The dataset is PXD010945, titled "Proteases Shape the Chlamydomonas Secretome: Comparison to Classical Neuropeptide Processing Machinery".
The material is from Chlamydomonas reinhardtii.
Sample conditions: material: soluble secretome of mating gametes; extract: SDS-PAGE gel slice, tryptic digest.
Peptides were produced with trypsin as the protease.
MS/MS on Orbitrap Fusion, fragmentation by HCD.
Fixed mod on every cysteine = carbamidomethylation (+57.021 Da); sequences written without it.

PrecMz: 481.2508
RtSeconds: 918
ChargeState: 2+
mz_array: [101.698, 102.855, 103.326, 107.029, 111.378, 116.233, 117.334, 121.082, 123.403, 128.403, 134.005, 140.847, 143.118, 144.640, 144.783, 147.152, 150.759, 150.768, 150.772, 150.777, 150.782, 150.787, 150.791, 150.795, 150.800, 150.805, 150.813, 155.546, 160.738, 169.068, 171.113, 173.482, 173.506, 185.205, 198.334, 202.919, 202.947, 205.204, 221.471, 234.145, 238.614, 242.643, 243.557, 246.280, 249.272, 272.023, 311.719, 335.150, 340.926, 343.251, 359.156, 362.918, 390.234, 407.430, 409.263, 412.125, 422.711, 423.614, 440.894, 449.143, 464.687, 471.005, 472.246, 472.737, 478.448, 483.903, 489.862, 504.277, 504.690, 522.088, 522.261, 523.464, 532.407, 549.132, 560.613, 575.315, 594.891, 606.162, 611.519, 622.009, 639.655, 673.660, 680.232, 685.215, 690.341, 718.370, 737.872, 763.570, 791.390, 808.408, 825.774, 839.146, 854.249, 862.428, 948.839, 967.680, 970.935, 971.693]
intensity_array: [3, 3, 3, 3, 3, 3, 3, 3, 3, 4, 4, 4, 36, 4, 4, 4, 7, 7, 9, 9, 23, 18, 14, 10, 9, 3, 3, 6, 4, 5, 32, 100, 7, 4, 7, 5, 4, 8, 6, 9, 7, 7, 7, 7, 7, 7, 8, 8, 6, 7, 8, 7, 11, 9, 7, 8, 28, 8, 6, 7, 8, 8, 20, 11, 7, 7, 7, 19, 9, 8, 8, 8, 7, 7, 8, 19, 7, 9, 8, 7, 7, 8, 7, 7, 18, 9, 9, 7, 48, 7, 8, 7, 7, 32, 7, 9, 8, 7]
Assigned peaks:
234.145 y2 +SK
390.234 y4 +GV
504.277 y5 +N
575.315 y6 +A
690.341 y7 +D
791.390 y8 +T
862.428 y9 +A
171.113 b2 +VA
422.711 y9-H2O++
143.118 a2
472.246 p-H2O++
472.737 p-NH3++
359.156 int. ATDA
ID: VATDANGVSK
P(correct): 0.99
Not ruled out: none close
Elemental formula: C39H68N12O16; Calculated mass: 960.4876 Da; Bond coverage: 7 of 9; Precursor neutral mass: 960.487 Da; Residues the ladder does not order: G7-V8, S9-K10